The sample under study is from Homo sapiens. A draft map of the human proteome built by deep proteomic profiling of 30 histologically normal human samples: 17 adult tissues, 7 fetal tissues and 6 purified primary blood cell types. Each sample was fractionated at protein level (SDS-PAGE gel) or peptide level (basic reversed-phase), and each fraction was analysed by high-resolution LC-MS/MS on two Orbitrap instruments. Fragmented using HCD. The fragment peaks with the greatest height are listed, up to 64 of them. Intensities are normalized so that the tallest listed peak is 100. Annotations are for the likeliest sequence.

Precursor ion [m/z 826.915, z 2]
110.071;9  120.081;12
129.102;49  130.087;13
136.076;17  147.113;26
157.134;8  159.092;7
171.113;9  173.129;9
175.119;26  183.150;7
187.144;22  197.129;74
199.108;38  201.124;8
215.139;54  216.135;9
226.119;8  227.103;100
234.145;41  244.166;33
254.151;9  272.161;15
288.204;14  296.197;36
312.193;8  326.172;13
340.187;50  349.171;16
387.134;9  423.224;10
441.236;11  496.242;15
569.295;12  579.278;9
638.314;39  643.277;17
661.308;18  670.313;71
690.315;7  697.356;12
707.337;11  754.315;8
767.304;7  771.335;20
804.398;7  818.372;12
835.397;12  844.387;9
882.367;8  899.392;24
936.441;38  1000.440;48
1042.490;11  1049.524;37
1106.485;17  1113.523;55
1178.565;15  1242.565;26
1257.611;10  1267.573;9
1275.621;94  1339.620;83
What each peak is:
147.113,y1 +K
234.145,y2 +S
349.171,y3 +D
496.242,y4 +F
643.277,y5 +M(ox)
771.335,y6 +Q
899.392,y7 +Q
1000.440,y8 +T
1113.523,y9 +L
1242.565,y10 +E
1339.620,y11 +P
670.313,y11^2
215.139,b2 +LT
129.102,y1-18
130.087,y1-17
216.135,y2-18
579.278,y5-64
707.337,y6-64
835.397,y7-64
882.367,y7-17
936.441,y8-64
1049.524,y9-64
1178.565,y10-64
1275.621,y11-64
638.314,y11-64^2
661.308,y11-18^2
197.129,b2-18
296.197,b3-18
187.144,a2
173.129,TV-28 internal
199.108,PE-28 internal
201.124,TV internal
227.103,PE internal
326.172,VPE internal
340.187,PEL internal
441.236,PELT internal
569.295,PELTQ internal
697.356,PELTQQ internal
120.081,immonium F
Rank 1: LTVPELTQQM(ox)FDSK, 99%
Modifications: oxidation on M10
Calculated mass: 1651.8127 Da
Intensity explained: 81%
Backbone bonds with an ion: 12 of 13
Neutral mass: 1651.815 Da
Residues the ladder does not order: L1-T2